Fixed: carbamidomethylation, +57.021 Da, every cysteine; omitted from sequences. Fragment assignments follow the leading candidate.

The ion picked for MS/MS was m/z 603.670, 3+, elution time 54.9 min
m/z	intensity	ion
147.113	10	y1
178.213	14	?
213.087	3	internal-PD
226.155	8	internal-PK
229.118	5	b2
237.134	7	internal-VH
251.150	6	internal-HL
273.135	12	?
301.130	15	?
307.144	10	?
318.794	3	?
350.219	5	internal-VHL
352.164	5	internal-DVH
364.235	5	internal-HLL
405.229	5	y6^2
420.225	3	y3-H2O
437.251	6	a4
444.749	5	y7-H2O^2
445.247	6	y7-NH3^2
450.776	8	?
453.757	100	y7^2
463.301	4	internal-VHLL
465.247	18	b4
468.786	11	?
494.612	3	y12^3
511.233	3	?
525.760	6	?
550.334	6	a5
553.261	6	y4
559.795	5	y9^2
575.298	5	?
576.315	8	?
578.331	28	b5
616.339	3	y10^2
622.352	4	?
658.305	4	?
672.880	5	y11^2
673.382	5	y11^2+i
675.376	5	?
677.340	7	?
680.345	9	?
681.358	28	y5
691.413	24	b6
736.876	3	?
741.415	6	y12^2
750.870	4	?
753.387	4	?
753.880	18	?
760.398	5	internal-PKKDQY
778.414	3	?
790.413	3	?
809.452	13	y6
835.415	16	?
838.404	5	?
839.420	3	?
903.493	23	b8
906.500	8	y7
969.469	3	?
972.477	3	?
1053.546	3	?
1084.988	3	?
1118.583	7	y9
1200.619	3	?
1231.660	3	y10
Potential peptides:
  IDVHLLPDPKKDQYK | 99%
Molecular formula: C83H133N21O24
Observed mass: 1807.988 Da
Residues whose order the peaks leave open: I1-D2, P7-D8, D12-Y14

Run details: Sample species: Macaca mulatta. The sample: material: depleted plasma; health: cortical injury of primary motor cortex; time: 14 days after injury (before second infusion). Proteins were digested with trypsin. Instrument and fragmentation method: Orbitrap Fusion Lumos, HCD.